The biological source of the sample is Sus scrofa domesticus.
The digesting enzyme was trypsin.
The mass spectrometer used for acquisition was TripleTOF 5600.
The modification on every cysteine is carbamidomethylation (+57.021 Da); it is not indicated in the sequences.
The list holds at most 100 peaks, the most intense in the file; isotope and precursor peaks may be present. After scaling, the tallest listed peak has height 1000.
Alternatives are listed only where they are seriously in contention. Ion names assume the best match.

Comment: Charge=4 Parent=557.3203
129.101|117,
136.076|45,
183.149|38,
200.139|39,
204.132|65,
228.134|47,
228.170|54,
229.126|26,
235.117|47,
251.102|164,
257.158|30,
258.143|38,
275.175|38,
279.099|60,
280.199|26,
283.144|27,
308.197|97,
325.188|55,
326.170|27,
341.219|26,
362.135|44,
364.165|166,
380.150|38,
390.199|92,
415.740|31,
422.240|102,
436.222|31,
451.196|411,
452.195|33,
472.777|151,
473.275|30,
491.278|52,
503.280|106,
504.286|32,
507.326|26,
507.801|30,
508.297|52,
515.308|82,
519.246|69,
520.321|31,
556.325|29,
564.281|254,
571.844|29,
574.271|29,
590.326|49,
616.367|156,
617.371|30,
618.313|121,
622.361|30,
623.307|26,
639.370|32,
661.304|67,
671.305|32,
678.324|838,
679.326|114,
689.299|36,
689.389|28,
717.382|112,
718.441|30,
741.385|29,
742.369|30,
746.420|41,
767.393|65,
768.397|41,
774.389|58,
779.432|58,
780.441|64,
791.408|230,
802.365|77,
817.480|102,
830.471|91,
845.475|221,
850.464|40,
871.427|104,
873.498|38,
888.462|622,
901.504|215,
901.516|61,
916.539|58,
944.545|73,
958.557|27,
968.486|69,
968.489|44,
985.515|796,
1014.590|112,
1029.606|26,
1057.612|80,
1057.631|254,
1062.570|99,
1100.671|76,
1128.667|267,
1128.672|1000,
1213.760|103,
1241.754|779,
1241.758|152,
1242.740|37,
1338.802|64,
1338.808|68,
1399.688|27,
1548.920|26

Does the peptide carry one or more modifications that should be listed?
Negative.

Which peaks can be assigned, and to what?
204.132 [y(2)] | 364.165 [y(3)] | 451.196 [y(4)] | 564.281 [y(5)] | 678.324 [y(6)] | 791.408 [y(7)] | 888.462 [y(8)] | 985.515 [y(9)] | 228.170 [b(2)] | 845.475 [b(7)] | 944.545 [b(8)] | 472.777 [b(8)++] | 1057.631 [b(9)] | 1128.667 [b(10)] | 1241.754 [b(11)] | 1338.802 [b(12)] | 129.101 [y(1)-H2O] | 661.304 [y(6)-NH3] | 774.389 [y(7)-NH3] | 871.427 [y(8)-NH3] | 436.222 [y(8)-NH3++] | 968.486 [y(9)-NH3] | 308.197 [b(3)-NH3] | 817.480 [a(7)] | 1100.671 [a(10)] | 1213.760 [a(11)] | 200.139 [internal-LN-CO] | 228.134 [internal-LN] | 235.117 [internal-PH] | 325.188 [internal-PLN] | 341.219 [internal-LNL] | 422.240 [internal-PPLN] | 519.246 [internal-PHFH] | 618.313 [internal-PHFHV] | 717.382 [internal-PHFHVV] | 452.195 [y(4) 13C] | 473.275 [b(8)++ 13C] | 679.326 [y(6) 13C]

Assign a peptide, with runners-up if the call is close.
VKPHFHVVLAIPPLNLSCGK, probability 99%

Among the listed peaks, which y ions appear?
y2, y3, y4, y5, y6, y7, y8 and y9.